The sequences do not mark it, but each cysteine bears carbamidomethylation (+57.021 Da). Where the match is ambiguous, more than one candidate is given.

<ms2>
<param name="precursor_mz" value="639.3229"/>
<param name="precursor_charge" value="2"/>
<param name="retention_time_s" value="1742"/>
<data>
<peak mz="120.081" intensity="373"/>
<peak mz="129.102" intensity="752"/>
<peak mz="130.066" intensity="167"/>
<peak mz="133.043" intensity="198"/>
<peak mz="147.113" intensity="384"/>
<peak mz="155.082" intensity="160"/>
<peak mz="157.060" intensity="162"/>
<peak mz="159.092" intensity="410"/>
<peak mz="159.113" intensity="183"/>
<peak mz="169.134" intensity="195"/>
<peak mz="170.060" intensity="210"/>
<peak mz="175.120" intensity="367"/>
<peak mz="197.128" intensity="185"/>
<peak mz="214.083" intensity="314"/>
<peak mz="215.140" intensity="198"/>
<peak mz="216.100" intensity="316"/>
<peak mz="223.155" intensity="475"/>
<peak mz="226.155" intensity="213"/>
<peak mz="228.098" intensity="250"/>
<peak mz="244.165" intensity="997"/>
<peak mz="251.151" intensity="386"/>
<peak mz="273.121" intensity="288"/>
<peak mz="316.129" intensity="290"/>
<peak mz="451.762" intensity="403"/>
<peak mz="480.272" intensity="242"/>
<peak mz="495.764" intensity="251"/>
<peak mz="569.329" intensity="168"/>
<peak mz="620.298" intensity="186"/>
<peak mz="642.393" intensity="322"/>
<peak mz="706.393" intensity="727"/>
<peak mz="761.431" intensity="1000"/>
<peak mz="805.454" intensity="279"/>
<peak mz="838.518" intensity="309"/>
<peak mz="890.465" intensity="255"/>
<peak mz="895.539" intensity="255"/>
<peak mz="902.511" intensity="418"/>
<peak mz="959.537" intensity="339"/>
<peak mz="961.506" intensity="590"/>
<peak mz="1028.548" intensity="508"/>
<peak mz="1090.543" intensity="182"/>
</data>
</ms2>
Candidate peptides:
1. GSSSGPVGM[Oxidation]ILTR: fairly confident
Modifications: oxidation on M9
Formula: C52H92N16O19S
Cleavages seen: 5 of 12
Ion assignments:
y1: 175.120
y6: 706.393
y7: 805.454
y8: 902.511
y8++: 451.762
y9: 959.537
y9++: 480.272
y6-CH4SO: 642.393
y8-CH4SO: 838.518
y9-CH4SO: 895.539
b3-H2O: 214.083

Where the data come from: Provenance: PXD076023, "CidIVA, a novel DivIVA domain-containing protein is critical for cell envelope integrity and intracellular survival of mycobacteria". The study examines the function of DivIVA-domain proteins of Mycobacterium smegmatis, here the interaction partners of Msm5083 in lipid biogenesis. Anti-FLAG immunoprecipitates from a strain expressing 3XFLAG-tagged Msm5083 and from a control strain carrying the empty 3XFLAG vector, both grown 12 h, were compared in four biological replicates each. Conditions of this sample: organism: Mycobacterium smegmatis; material: cell lysate immunoprecipitate; treatment: anti-FLAG pull-down; time: 12 h growth. Digestion protease: trypsin. The measurements used orbitrap as the mass spectrometer and HCD for fragmentation.